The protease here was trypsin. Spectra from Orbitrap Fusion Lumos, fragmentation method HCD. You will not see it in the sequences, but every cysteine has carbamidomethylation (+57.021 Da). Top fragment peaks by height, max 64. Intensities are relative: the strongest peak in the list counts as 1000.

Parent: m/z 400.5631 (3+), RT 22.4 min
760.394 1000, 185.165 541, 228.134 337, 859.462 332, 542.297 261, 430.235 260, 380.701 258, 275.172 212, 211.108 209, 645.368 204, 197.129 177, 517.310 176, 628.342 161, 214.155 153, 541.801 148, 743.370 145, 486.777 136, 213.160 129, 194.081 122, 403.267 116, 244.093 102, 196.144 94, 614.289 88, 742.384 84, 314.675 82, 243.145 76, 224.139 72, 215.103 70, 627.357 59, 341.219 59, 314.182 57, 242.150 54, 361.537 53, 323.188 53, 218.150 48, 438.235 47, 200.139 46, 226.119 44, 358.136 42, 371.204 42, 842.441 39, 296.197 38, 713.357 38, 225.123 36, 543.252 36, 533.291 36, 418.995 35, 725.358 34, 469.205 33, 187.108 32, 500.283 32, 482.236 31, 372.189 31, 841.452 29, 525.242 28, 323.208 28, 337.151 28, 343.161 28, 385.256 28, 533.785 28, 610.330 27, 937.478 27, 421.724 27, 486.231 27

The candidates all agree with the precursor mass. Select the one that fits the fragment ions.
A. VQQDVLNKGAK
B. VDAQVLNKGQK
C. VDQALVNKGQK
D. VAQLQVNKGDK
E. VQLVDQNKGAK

Choice E (VQLVDQNKGAK). Compare the matched b and y ions: 6 for A, 2 for B, 3 for C, 0 for D and 13 for E.

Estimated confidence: 0.99
Identified fragments: 185.165 (internal-LV-CO), 187.108 (internal-VD-CO), 200.139 (a2), 211.108 (b2-NH3), 213.160 (internal-LV), 214.155 (internal-QL-CO), 215.103 (internal-VD), 218.150 (y2), 228.134 (b2), 242.150 (internal-QL), 243.145 (internal-NK), 244.093 (internal-DQ), 275.172 (y3), 314.675 (y6-NH3^2), 323.188 (y6^2), 323.208 (b3-H2O), 341.219 (b3), 343.161 (internal-VDQ), 358.136 (internal-DQN), 371.204 (internal-QNK), 372.189 (y7-NH3^2), 380.701 (y7^2), 385.256 (y4-H2O), 403.267 (y4), 421.724 (y8-NH3^2), 430.235 (y8^2), 486.231 (internal-DQNK), 486.777 (y9^2), 500.283 (y5-NH3), 517.310 (y5), 541.801 (y10-H2O^2), 542.297 (y10-NH3^2), 628.342 (y6-NH3), 645.368 (y6), 742.384 (y7-H2O), 743.370 (y7-NH3), 760.394 (y7), 841.452 (y8-H2O), 842.441 (y8-NH3), 859.462 (y8)